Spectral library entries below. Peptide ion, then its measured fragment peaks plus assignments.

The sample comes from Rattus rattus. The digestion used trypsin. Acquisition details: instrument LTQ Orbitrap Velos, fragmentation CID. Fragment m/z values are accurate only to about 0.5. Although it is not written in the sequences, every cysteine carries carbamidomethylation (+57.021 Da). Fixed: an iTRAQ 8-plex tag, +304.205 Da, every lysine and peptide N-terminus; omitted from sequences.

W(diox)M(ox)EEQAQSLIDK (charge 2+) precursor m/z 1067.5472
322.3 : 0.013
434.4 : 0.014
451.4 : 0.198 <y1>
452.3 : 0.027 <y1 M+1>
523.2 : 0.049 <b1>
566.3 : 0.074 <y2>
567.3 : 0.014 <y2 M+1>
606.3 : 0.022
670.5 : 0.019
679.5 : 0.057 <y3>
680.5 : 0.016 <y3 M+1>
735.5 : 0.036
736.6 : 0.015
792.6 : 0.037 <y4>
793.6 : 0.020 <y4 M+1>
799.4 : 0.031 <b3>
800.6 : 0.015 <b3 M+1>
864.4 : 0.042
865.6 : 0.024
875.7 : 0.021
879.6 : 0.051 <y5>
880.6 : 0.022 <y5 M+1>
928.4 : 0.032 <b4>
929.6 : 0.020 <b4 M+1>
945.6 : 0.014
958.7 : 0.013
964.6 : 0.017
990.7 : 0.037
991.6 : 0.023
992.6 : 0.057
993.5 : 0.053
1007.8 : 0.019
1026.9 : 0.151
1027.7 : 0.041
1034.6 : 0.035
1035.9 : 1.000
1036.5 : 0.058
1078.8 : 0.020
1127.5 : 0.038 <b6>
1128.6 : 0.032 <b6 M+1>
1189.7 : 0.022 <y8-17>
1191.6 : 0.053
1192.6 : 0.038
1206.6 : 0.019
1207.8 : 0.027
1255.5 : 0.053 <b7>
1256.5 : 0.036 <b7 M+1>
1261.6 : 0.015
1278.7 : 0.017
1317.7 : 0.015
1335.7 : 0.023 <y9>
1336.7 : 0.022 <y9 M+1>
1342.6 : 0.018 <b8>
1343.6 : 0.016 <b8 M+1>
1373.7 : 0.028
1374.7 : 0.022
1391.8 : 0.017
1437.7 : 0.027 <b9-18>
1438.7 : 0.029 <b9-17>
1455.7 : 0.027 <b9>
1456.6 : 0.023 <b9 M+1>
1464.6 : 0.019
1465.8 : 0.018
1504.9 : 0.031
1505.8 : 0.043
1547.9 : 0.017
1548.8 : 0.018
1568.7 : 0.060 <b10>
1569.7 : 0.056 <b10 M+1>
1602.8 : 0.016
1611.8 : 0.020
1612.8 : 0.019
1619.7 : 0.110
1620.7 : 0.117
1637.9 : 0.019
1683.8 : 0.233 <b11>
1684.8 : 0.268 <b11 M+1>
1685.8 : 0.023
1700.7 : 0.013
1701.8 : 0.026
1748.9 : 0.053
1749.9 : 0.034
1765.9 : 0.064
1766.9 : 0.075
1768.0 : 0.019
1812.9 : 0.021
1813.8 : 0.051
1829.9 : 0.074
1830.9 : 0.096
1850.0 : 0.015
1851.0 : 0.018
1852.0 : 0.034
1853.0 : 0.026
1911.7 : 0.019
1912.7 : 0.018
1915.8 : 0.034
1916.7 : 0.065
1924.8 : 0.013
1988.7 : 0.018
1992.7 : 0.015
Certainty: 90%